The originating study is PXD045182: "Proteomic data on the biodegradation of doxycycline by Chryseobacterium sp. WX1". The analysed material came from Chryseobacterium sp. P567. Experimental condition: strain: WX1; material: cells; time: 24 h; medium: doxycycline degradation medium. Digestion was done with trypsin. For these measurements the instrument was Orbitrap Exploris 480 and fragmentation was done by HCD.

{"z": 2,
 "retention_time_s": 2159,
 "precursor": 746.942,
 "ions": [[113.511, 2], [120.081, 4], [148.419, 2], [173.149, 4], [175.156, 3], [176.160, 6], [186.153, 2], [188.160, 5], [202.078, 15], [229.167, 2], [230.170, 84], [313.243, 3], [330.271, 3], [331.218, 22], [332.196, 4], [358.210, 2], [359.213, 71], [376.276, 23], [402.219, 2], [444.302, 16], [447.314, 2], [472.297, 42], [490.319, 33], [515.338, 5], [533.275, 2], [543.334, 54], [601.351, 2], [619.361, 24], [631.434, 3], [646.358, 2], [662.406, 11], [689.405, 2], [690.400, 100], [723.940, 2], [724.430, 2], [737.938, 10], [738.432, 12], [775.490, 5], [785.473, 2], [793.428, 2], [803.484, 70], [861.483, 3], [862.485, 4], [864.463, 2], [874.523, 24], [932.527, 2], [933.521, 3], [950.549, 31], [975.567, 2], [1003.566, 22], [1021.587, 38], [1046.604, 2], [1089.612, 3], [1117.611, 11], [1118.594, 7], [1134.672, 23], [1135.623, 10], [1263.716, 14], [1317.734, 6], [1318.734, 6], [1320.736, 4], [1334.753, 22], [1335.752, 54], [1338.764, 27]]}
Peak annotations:
376.276	y1 +K[TMT6plex]
490.319	y2 +N
619.361	y3 +E
950.549	y6 +FLA
1021.587	y7 +A
1134.672	y8 +I
359.213	b1 +[TMT6plex]-E
472.297	b2 +I
543.334	b3 +A
690.400	b4 +F
803.484	b5 +L
874.523	b6 +A
1003.566	b7 +E
1117.611	b8 +N
601.351	y3-H2O
933.521	y6-NH3
785.473	b5-H2O
331.218	a1
444.302	a2
515.338	a3
662.406	a4
775.490	a5
975.567	a7
1089.612	a8
737.938	parent-H2O²⁺
738.432	parent-NH3²⁺
332.196	int. IAF
120.081	imm F
230.170	whole tag
Best candidate: [TMT6plex]-EIAFLAENK[TMT6plex]
Posterior probability: 99%
PTMs: a TMT 6/10/11-plex tag on the N-terminus and a TMT 6/10/11-plex tag on K9
Elemental formula: C63[13C]8H115N13[15N]2O19
Bond coverage: 8 of 8
Observed mass: 1491.869 Da